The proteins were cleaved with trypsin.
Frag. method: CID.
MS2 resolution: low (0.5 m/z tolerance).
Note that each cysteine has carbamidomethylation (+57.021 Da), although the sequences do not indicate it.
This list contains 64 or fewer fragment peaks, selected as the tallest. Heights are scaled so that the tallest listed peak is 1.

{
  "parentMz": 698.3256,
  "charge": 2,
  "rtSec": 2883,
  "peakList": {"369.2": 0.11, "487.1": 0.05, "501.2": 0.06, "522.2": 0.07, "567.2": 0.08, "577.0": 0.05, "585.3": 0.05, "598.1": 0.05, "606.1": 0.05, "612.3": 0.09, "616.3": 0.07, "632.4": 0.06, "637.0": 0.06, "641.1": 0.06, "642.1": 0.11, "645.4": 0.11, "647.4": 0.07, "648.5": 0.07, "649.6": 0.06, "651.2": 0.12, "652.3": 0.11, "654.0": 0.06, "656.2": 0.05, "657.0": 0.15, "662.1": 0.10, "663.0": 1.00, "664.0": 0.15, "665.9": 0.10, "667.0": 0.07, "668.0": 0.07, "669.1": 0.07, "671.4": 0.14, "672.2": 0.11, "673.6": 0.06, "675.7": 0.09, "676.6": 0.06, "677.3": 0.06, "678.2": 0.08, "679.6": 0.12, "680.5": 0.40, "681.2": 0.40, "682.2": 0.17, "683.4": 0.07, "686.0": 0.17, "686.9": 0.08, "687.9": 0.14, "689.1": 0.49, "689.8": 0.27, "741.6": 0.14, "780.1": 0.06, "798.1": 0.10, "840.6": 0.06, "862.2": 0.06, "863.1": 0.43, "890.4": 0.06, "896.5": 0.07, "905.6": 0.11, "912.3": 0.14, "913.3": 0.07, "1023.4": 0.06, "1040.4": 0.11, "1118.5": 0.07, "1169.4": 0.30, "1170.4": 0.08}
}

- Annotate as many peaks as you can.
  y4 (522.2), y5 +E (651.2), y6 +F (798.1), y7 +N (912.3), y8 +Q (1040.4), y9 +E (1169.4), y9^2 (585.3), y10^2 +L (642.1), b5 (598.1), b9 (1118.5), y8-NH3 (1023.4), precursor-H2O^2 (689.1), y7 isotope (913.3), y9 isotope (1170.4)

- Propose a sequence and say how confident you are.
  ILEQNFEEDMK
Assignment confidence: 99%
Not ruled out: none found

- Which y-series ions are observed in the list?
  y4, y5, y6, y7, y8, y9 and y10.

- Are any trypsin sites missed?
  No missed sites.

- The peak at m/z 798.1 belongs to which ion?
  At m/z 798.1: y6, corresponding to the last 6 residues (FEEDMK), charge 1+.

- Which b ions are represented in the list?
  b5 and b9.